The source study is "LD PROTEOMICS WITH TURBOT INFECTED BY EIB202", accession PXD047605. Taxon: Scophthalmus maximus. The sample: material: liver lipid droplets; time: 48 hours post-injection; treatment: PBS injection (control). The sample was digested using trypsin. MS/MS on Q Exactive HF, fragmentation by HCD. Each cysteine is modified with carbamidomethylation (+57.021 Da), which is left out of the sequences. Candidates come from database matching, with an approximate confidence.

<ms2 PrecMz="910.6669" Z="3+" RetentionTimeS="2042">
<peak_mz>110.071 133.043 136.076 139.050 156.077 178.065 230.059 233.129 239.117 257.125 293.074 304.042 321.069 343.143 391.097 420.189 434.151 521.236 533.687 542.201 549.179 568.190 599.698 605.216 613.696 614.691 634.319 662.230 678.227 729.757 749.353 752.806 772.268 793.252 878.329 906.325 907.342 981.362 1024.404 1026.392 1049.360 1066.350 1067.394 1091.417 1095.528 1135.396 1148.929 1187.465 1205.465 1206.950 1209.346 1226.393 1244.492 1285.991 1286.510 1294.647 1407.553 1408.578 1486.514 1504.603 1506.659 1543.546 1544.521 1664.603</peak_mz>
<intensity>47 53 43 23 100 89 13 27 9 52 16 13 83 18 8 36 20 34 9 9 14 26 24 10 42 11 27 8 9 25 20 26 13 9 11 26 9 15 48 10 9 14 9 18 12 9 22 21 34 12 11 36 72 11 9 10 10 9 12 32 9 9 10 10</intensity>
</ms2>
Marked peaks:
mz,ion
156.077,y1
257.125,y2
420.189,y3
521.236,y4
634.319,y5
749.353,y6
1024.404,y8
1187.465,y9
1244.492,y10
1407.553,y11
1504.603,y12
752.806,y12^2
981.362,y15^2
1091.417,y17^2
1148.929,y18^2
1205.465,y19^2
321.069,b2
434.151,b3
549.179,b4
906.325,b7
1066.350,b8
533.687,b8^2
1226.393,b9
613.696,b9^2
662.230,b10^2
1486.514,b11
772.268,b12^2
239.117,y2-18
133.043,a1
293.074,a2
878.329,a7
110.071,immonium H
136.076,immonium Y
Candidates, best first: {"CCLDGYHCCPYGYDCDLTYTH": "99%"}
Modified residues: only the fixed ones; Error: +1.4 ppm; Intensity explained: 69%; Observed mass: 2728.979 Da; Cleavage: one end was not made by the enzyme